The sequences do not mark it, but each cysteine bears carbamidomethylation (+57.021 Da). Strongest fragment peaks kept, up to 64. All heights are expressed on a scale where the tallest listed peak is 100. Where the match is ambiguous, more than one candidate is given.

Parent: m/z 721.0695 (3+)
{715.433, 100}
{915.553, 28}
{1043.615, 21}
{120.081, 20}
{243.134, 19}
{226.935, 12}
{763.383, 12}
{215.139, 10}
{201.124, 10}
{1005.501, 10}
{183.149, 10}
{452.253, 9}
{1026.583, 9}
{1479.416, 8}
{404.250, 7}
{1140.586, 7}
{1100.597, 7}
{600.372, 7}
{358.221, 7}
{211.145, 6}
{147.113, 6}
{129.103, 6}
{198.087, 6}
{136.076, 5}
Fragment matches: y1 (147.113), y4 (404.250), y7 (715.433), y7(2+) (358.221), y9 (915.553), y10 (1043.615), b2 (243.134), b9 (1005.501), y1-18 (129.103), y6-18 (600.372), y10-17 (1026.583), a2 (215.139), internal PL-28 (183.149), internal SI (201.124), internal PL (211.145), imm. F (120.081), imm. Y (136.076)
Likeliest peptide: LEPLYFGNAIQSIPTIASVK (probable)
Modified residues: none
Elemental formula: C101H161N23O29
Calculated mass: 2160.1831 Da
Precursor mass error: +1.7 ppm
Explained intensity: 82%
Bonds covered: 7 of 19
Taxon: Solanum lycopersicum
Observed mass: 2160.187 Da

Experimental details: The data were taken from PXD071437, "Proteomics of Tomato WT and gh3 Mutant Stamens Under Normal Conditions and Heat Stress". The sample is from Solanum lycopersicum. The sample: strain: Micro-Tom; material: stamens from 10 mm floral buds. Proteolysis was carried out with trypsin. Mass spectrometer used: Q Exactive.